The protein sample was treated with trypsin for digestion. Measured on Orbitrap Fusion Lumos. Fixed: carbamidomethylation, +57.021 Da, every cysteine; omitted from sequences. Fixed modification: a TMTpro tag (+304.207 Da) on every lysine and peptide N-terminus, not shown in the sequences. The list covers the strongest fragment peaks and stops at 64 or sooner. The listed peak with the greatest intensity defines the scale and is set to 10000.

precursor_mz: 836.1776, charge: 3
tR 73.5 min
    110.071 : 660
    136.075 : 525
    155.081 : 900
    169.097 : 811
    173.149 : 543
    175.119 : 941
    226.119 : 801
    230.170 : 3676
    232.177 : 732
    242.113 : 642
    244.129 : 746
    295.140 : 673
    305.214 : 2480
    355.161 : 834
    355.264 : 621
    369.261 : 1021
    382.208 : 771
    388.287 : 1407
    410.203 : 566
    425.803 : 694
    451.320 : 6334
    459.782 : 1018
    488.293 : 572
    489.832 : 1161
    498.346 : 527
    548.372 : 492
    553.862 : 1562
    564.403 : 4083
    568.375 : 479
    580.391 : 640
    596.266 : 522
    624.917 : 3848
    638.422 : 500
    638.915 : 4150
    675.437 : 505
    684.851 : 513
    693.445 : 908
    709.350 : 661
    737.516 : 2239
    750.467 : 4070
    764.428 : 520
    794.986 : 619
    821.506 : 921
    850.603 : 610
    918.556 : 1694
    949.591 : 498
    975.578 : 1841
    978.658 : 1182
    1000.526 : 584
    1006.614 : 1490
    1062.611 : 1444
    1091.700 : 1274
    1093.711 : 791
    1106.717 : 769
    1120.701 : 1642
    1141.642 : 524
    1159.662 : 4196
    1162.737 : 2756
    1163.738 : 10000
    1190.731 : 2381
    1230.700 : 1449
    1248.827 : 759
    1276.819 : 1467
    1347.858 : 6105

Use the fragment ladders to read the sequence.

The precursor sits at m/z 836.1776 with charge 3+, so the neutral mass is 2505.511 Da.

y series, reading in from the C-terminus, initial value water plus a proton (19.018):
y1 451.320: +432.302 = K(+304.21)
y2 564.403: +113.083 = L/I
y3 693.445: +129.042 = E
y4 750.467: +57.022 = G
y5 821.506: +71.039 = A
y6 918.556: +97.050 = P
y7 975.578: +57.022 = G
y8 1062.611: +87.033 = S
y9 1159.662: +97.051 = P
y10 1230.700: +71.038 = A
What remains between the final y ion and the whole peptide (MH+)? 1275.82 = unidentified residues

b series read N-terminus first; origin at a proton (1.007):
b1 737.516: +736.509 = K(+304.21) with the terminal +304.21
b2 850.603: +113.087 = L/I
b3 978.658: +128.055 = Q
b4 1106.717: +128.059 = Q
b5 1163.738: +57.021 = G
b6 1276.819: +113.081 = L/I
b7 1347.858: +71.039 = A

Result: KLQQGIAPSGPAGELK, 2505.510 Da (calculated). Telling L from I takes more than these masses.

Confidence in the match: confident, 99%
Ion assignments:
- 451.320: y1
- 564.403: y2
- 693.445: y3
- 750.467: y4
- 821.506: y5
- 918.556: y6
- 459.782: y6^2
- 975.578: y7
- 488.293: y7^2
- 1062.611: y8
- 1159.662: y9
- 1230.700: y10
- 737.516: b1
- 369.261: b1^2
- 850.603: b2
- 425.803: b2^2
- 978.658: b3
- 489.832: b3^2
- 1106.717: b4
- 553.862: b4^2
- 1163.738: b5
- 1276.819: b6
- 638.915: b6^2
- 1347.858: b7
- 794.986: b10^2
- 675.437: y3-H2O
- 1141.642: y9-H2O
- 1248.827: a6
- 155.081: internal GP
- 169.097: internal AP
- 226.119: internal GPA
- 242.113: internal PSG
- 355.161: internal PAGE
- 410.203: internal PSGPA
- 305.214: intact tag